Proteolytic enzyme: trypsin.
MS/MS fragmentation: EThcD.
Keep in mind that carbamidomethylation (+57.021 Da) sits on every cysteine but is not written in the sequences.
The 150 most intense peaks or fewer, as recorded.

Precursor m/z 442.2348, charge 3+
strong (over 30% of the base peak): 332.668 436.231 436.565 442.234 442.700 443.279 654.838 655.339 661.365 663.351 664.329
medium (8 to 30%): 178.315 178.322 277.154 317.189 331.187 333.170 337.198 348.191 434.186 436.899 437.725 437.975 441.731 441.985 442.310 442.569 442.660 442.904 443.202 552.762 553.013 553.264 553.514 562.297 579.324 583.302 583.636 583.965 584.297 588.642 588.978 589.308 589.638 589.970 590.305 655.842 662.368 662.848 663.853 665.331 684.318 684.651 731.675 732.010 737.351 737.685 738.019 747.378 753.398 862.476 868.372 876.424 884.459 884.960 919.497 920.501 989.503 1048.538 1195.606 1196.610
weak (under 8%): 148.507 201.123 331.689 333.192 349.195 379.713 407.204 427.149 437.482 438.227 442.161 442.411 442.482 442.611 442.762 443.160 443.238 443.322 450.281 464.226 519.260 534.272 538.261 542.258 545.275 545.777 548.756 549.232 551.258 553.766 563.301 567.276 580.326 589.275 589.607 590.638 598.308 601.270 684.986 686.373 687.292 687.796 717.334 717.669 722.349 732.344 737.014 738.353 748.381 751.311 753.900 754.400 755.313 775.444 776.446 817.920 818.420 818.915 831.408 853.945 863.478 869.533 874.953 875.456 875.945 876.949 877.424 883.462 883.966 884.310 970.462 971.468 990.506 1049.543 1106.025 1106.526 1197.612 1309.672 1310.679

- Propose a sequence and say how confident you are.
  YRLEVPSGEFK, 99%

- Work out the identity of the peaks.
  277.154 y2-NH3
331.187 b5(2+)
331.689 b5(2+) 13C
332.668 y6(2+)
333.170 y6(2+) 13C
337.198 c2
379.713 b6(2+)
407.204 z3
436.231 parent-H2O(3+)
436.565 parent-H2O(3+) 13C
436.899 parent-H2O(3+) 13C2
442.234 parent(3+)
450.281 c3
464.226 z4
545.275 b4-NH3
551.258 z5
562.297 b4
563.301 b4 13C
567.276 y5
579.324 c4
580.326 c4 13C
598.308 c10(2+)
662.848 parent(2+)
664.329 y6
665.331 y6 13C
747.378 z7
748.381 z7+H
775.444 c6
776.446 c6 13C
862.476 c7
863.478 c7 13C
876.424 z8
877.424 z8+H
884.459 b8-H2O
919.497 c8
920.501 c8 13C
989.503 z9
990.506 z9+H
1048.538 c9
1049.543 c9 13C
1195.606 c10
1196.610 c10 13C
1197.612 c10 13C2